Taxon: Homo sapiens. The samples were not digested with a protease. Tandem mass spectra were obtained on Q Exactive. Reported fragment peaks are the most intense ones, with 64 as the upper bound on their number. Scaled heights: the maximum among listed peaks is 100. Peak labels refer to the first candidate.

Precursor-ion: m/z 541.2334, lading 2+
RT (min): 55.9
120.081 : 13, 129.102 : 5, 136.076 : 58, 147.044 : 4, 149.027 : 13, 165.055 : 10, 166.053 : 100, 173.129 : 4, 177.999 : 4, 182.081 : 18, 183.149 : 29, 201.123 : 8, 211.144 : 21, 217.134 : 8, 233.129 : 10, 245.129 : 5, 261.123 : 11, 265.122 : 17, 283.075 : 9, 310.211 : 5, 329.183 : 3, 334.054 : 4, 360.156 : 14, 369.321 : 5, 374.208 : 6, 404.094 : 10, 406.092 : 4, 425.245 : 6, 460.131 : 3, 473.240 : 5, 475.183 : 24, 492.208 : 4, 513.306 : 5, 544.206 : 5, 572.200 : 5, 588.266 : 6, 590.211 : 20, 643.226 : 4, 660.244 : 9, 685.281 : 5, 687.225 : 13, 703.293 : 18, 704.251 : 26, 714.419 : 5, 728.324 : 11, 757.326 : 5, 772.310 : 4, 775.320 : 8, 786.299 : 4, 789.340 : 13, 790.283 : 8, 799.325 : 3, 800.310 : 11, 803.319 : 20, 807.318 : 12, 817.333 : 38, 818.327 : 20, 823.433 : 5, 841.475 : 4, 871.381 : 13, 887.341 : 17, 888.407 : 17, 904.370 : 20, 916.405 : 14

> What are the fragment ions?
y1 +M[+15.9949] 166.053, y2 +V 265.122, b2 +LP 211.144, b4 +FD 473.240, b5 +D 588.266, b6 +D 703.293, b7 +N 817.333, b8 +V 916.405, y2-CH4SO 201.123, y6-CH4SO 660.244, y7-CH4SO 807.318, y8-CH4SO 904.370, b6-H2O 685.281, b7-H2O 799.325, b7-NH3 800.310, a2 183.149, a7 789.340, a8 888.407, int(PFD) 360.156, int(DDDN) 460.131, int(PFDD) 475.183, int(PFDDD) 590.211, int(PFDDDN) 704.251, imm F 120.081

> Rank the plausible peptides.
LPFDDDNVM[+15.9949] (secure)

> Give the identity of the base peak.
Ion y1 is the peak at m/z 166.053: the last residue (M), charge 1+.

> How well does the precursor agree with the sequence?
The computed m/z is 541.2290; the error is therefore +8.2 ppm.

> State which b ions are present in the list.
b2, b4, b5, b6, b7 and b8.